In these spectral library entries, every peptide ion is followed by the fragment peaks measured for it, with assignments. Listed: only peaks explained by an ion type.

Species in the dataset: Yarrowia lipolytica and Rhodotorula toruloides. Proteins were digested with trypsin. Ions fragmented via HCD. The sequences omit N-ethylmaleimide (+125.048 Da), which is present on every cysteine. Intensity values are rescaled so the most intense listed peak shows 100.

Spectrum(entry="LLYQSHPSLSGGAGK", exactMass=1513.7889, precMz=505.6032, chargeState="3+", mzs=[110.070,129.101,130.085,136.075,147.111,199.179,227.174,292.130,476.245,499.259,516.221,554.772,563.284,644.817,701.357,773.414,997.505], intensities=[15,17,7,16,15,41,10,11,7,8,8,10,7,100,25,45,11], assignment=["immonium H","y1-H2O","y1-NH3","immonium Y","y1","a2","b2","YQ internal","y6","y11 2+","YQSH internal","y12-NH3 2+","y12 2+","y13 2+","y14 2+","y9","y11"])
Assignment confidence: 0.99

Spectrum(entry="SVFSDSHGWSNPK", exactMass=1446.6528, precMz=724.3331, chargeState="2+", mzs=[120.080,129.102,147.112,159.112,187.107,226.154,235.107,244.164,334.175,350.134,358.208,413.202,445.241,456.718,514.234,557.749,622.278,622.770,631.284,680.816,688.340,715.330,732.330,760.320,817.341,825.399,912.429,1003.427,1027.459,1090.446,1114.489,1176.502,1186.491,1204.502,1261.559], intensities=[22,4,5,49,23,6,5,40,8,5,5,5,11,9,6,22,13,5,100,5,34,21,6,7,9,16,22,5,18,5,41,4,7,24,43], assignment=["immonium F","y1-H2O","y1","a2","b2","y2-H2O","FS internal","y2","b3","FSD internal","y3","y7 2+","y4","y8 2+","y9 2+","y10 2+","y11-H2O 2+","y11-NH3 2+","y11 2+","y12 2+","y6","p-H2O 2+","a7","b7","b8","y7","y8","b9","y9","b10","y10","a11","b11-H2O","b11","y11"])
Assignment confidence: 0.99

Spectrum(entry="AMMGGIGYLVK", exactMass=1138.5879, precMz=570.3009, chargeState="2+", mzs=[147.112,175.089,189.068,203.084,235.095,246.182,263.088,359.266,469.263,522.329,579.349,749.455,806.476,937.517], intensities=[8,63,5,29,4,7,3,5,13,5,22,22,97,100], assignment=["y1","a2","MG internal","b2","MM-CO internal","y2","MM internal","y3","y9 2+","y4","y5","y7","y8","y9"])
Assignment confidence: 0.99